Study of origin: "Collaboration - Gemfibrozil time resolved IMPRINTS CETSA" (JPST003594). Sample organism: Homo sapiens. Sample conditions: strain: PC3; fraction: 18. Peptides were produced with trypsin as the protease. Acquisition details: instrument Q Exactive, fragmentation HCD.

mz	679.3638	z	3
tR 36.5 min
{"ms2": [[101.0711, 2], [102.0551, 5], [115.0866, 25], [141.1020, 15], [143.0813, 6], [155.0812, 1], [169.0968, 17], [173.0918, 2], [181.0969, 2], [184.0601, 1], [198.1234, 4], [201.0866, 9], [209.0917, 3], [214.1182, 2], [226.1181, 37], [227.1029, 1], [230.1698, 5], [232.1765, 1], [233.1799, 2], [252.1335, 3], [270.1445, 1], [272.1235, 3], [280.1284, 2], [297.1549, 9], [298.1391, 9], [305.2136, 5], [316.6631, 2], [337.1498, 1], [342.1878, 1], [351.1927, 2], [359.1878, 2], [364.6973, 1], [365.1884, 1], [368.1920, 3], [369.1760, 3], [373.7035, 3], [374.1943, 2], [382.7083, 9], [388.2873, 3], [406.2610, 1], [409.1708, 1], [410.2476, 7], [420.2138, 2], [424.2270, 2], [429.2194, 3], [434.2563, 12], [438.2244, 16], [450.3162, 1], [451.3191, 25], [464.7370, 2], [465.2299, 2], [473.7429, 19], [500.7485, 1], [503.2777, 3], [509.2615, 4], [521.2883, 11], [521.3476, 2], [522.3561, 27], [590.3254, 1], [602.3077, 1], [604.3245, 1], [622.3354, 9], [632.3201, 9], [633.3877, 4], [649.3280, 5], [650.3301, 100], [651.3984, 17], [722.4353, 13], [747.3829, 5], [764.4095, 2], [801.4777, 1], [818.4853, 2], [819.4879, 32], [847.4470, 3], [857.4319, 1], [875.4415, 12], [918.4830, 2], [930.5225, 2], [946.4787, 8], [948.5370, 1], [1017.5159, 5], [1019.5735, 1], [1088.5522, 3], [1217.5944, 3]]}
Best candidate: [TMTpro]-ESEPQAAAEPAEAK[TMTpro] (99%)
Mods: a TMTpro tag on the N-terminus and a TMTpro tag on K14
Molecular formula: C75[13C]14H144N18[15N]4O31
Protein match: Brain acid soluble protein 1 (BASP1, P80723)
Position in protein: 39-52
Neutral mass: 2035.070 Da
Residues whose order the peaks leave open: none
Assignments: imm. Q (101.0711) | imm. E (102.0551) | internal-AA-CO (115.0866) | internal-PA-CO (141.1020) | internal-AA (143.0813) | internal-PA (169.0968) | internal-AE-CO (173.0918) | internal-PQ-CO (198.1234) | internal-AE (201.0866) | internal-EP-H2O (209.0917) | internal-AAA (214.1182) | internal-PQ (226.1181) | internal-EP (227.1029) | internal-AAE (272.1235) | internal-AEP-H2O (280.1284) | internal-PQA (297.1549) | internal-AEP (298.1391) | cleaved tag (305.2136) | internal-PQAA (368.1920) | internal-AAEP (369.1760) | a1 (406.2610) | y5 2+ (410.2476) | b1 (434.2563) | y1 (451.3191) | b2-H2O (503.2777) | b2 (521.2883) | y2 (522.3561) | a3 (622.3354) | b3-H2O (632.3201) | y3-H2O (633.3877) | b3 (650.3301) | y3 (651.3984) | y4 (722.4353) | b4 (747.3829) | y5-H2O (801.4777) | y5 (819.4879) | a5 (847.4470) | b5-H2O (857.4319) | b5 (875.4415) | a6 (918.4830) | y6-H2O (930.5225) | b6 (946.4787) | y6 (948.5370) | b7 (1017.5159) | y7 (1019.5735) | b8 (1088.5522) | b9 (1217.5944)